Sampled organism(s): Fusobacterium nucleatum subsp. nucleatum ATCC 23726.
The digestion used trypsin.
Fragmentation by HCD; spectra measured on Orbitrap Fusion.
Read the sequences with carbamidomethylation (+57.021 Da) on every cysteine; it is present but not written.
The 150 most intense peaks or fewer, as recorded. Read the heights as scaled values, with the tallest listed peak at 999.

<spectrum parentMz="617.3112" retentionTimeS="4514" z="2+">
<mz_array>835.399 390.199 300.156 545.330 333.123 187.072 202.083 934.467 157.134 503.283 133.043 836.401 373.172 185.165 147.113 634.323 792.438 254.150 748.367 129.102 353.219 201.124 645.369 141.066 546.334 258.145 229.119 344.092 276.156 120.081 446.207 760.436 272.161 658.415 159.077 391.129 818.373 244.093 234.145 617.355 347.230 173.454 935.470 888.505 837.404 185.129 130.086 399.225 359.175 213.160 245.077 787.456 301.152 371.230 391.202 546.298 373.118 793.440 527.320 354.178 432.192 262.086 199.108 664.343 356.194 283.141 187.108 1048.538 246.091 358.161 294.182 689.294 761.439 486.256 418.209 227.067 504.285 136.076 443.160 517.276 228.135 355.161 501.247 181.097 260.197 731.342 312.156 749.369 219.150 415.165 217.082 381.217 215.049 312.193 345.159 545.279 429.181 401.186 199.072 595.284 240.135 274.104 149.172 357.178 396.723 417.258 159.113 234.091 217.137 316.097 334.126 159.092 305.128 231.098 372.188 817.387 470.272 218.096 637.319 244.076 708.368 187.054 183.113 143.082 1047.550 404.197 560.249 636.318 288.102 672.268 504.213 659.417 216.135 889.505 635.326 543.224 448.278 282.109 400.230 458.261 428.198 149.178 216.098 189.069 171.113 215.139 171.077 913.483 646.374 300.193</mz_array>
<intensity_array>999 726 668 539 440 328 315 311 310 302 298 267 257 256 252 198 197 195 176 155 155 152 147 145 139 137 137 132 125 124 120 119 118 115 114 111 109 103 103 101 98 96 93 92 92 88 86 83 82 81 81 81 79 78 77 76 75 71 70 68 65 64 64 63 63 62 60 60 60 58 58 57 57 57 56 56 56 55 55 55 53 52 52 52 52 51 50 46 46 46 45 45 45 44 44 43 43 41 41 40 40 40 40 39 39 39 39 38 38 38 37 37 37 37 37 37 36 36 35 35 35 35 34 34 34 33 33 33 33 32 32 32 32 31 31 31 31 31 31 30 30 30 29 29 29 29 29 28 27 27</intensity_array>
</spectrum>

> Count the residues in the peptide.
11 amino acid residues.

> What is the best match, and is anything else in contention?
ADLVSNMINEK [0.99]

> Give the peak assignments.
y1-H2O (129.102) | y1-NH3 (130.086) | y1 (147.113) | a2 (159.077) | internal VS-CO (159.113) | internal LV-CO (185.165) | b2 (187.072) | internal VS (187.108) | internal DL-CO (201.124) | internal SN (202.083) | internal LV (213.160) | internal NE-CO (216.098) | internal NM-CO (218.096) | internal IN (228.135) | internal DL (229.119) | internal NE (244.093) | internal NM (246.091) | y2-H2O (258.145) | a3 (272.161) | y2 (276.156) | internal VSN-H2O (283.141) | b3 (300.156) | internal LVS (300.193) | internal VSN (301.152) | internal SNM (333.123) | internal SNM M+1 (334.126) | internal INE (357.178) | internal NMI (359.175) | a4 (371.230) | y3-H2O (372.188) | y3-NH3 (373.172) | b4-H2O (381.217) | y3 (390.199) | y3 M+1 (391.202) | b4 (399.225) | b4 M+1 (400.230) | internal VSNM (432.192) | internal SNMI (446.207) | a5 (458.261) | b5 (486.256) | y4 (503.283) | y4 M+1 (504.285) | y5 (634.323) | y5 M+1 (635.326) | b7 (731.342) | y6 (748.367) | y6 M+1 (749.369) | y7-H2O (817.387) | y7-NH3 (818.373) | y7 (835.399) | y7 M+1 (836.401) | y7 M+2 (837.404) | y8 (934.467) | y8 M+1 (935.470) | y9 (1047.550)

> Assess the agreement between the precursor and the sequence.
m/z calculated: 617.3108. Resulting error: +0.6 ppm.

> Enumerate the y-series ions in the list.
y1, y2, y3, y4, y5, y6, y7, y8 and y9.

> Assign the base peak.
Peak at m/z 835.399, assigned y7: the last 7 residues (SNMINEK), charge 1+.